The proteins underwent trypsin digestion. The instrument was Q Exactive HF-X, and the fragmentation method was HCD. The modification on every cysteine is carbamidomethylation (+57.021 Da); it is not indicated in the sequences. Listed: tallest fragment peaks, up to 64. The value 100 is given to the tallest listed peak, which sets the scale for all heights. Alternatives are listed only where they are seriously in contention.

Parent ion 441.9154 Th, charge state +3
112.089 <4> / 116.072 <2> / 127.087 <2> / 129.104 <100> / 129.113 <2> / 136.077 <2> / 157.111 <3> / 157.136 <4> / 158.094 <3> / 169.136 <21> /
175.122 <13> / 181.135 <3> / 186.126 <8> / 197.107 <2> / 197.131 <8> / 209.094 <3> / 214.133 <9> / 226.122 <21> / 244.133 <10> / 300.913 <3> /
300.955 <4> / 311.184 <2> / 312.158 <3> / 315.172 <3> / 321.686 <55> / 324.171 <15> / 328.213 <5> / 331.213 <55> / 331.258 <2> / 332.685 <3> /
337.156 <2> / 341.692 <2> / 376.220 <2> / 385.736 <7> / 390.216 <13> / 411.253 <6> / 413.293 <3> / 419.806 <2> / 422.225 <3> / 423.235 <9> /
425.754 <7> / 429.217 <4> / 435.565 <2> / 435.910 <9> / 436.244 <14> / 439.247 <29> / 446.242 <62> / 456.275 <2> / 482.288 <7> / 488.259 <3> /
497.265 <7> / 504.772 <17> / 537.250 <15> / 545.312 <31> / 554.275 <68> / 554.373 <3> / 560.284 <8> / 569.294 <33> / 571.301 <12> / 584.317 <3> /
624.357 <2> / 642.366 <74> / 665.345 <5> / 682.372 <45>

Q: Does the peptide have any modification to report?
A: Yes - deamidation on N9.

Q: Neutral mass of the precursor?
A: Multiplying (m/z − 1.00728) by 3 gives a neutral mass of 1322.724 Da.

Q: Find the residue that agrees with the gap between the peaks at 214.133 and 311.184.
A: The difference is 97.051, which corresponds to proline (P), residue mass 97.053.

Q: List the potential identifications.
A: RGPQDKPVN[Deamidated]GVR, probability 99%

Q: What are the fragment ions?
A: 175.122 [y1], 331.213 [y3], 446.242 [y4], 545.312 [y5], 642.366 [y6], 321.686 [y6(2+)], 385.736 [y7(2+)], 584.317 [y11(2+)], 214.133 [b2], 311.184 [b3], 439.247 [b4], 554.275 [b5], 682.372 [b6], 341.692 [b6(2+)], 390.216 [b7(2+)], 497.265 [b9(2+)], 157.111 [y1-18], 158.094 [y1-17], 429.217 [y4-17], 197.107 [b2-17], 537.250 [b5-17], 665.345 [b6-17], 332.685 [b6-18(2+)], 488.259 [b9-18(2+)], 129.113 [a1], 411.253 [a4], 435.910 [p-18(3+)], 436.244 [p-17(3+)], 169.136 [int PV-28], 197.131 [int PV], 226.122 [int PQ], 244.133 [int DK], 312.158 [int PVN[Deamidated]], 112.089 [imm(R-17)]

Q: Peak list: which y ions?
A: y1, y3, y4, y5, y6, y7 and y11.

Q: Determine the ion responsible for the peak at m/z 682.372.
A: The ion b6 gives the peak at m/z 682.372; it corresponds to the first 6 residues (RGPQDK), charge 1+.

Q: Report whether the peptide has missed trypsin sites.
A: 1 left uncut: after R1.

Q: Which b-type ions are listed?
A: b2, b3, b4, b5, b6, b7 and b9.